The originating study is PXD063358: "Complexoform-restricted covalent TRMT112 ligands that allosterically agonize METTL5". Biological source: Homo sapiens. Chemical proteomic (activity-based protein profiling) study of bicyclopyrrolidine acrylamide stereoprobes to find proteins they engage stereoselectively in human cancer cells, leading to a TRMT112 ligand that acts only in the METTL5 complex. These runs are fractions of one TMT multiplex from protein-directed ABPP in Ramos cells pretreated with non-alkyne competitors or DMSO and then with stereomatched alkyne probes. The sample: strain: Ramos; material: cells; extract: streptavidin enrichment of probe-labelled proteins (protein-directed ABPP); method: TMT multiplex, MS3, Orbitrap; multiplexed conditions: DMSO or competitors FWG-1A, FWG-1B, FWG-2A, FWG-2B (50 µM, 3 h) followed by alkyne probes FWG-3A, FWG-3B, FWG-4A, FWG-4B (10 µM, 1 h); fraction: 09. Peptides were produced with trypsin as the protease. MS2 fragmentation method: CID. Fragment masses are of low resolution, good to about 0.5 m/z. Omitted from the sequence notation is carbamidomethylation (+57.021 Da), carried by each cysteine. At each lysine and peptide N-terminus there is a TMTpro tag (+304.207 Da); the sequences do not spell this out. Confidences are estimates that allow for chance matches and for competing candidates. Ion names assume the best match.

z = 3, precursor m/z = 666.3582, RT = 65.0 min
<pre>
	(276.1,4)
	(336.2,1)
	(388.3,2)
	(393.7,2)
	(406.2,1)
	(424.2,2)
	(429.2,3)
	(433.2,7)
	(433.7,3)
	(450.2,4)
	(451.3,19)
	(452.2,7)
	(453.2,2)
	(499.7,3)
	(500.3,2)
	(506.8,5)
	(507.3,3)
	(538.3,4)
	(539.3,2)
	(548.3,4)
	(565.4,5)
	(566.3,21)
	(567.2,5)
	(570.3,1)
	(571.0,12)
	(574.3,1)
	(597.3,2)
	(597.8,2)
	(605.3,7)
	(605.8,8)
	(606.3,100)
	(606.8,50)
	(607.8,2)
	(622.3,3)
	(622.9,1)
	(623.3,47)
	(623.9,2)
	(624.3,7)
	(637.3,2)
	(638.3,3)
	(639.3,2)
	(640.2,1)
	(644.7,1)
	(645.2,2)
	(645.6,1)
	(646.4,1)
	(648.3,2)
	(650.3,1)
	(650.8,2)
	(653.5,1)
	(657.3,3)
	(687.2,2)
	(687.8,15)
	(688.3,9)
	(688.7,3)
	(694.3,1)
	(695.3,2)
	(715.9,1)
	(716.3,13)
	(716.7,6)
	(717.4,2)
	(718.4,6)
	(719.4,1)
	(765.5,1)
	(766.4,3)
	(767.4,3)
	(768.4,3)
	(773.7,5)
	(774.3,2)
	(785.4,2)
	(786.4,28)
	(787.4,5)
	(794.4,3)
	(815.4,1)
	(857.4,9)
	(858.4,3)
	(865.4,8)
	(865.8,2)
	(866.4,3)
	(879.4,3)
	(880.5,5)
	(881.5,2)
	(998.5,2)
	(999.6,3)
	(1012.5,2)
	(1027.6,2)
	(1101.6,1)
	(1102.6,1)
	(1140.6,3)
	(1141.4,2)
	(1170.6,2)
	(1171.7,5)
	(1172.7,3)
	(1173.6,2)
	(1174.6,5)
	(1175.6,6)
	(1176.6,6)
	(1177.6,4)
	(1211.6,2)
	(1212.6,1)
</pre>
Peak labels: 451.3 = y_1, 452.2 = y_1 M+1, 506.8 = b_6(2+), 548.3 = y_2-H2O, 566.3 = y_2, 567.2 = y_2 M+1, 571.0 = b_7(2+), 606.3 = b_8(2+), 623.3 = y_3, 687.8 = b_9(2+) or y_9-H2O(2+), 716.3 = b_10(2+), 718.4 = b_4, 719.4 = b_4 M+1, 786.4 = y_4, 857.4 = y_5, 858.4 = y_5 M+1, 865.4 = b_5, 1012.5 = b_6, 1140.6 = b_7, 1141.4 = b_7 M+1
ID: TAQIM[+15.9949]FQAYGDK
Probability: 0.99
Calculated mass: 1996.0585 Da | Backbone bonds with an ion: 8 of 11 | Source protein: Acetyl-CoA carboxylase 1 (ACACA, Q13085) | Residues: 1553-1564 | Organism: Homo sapiens | Order taken from the database: T1-I4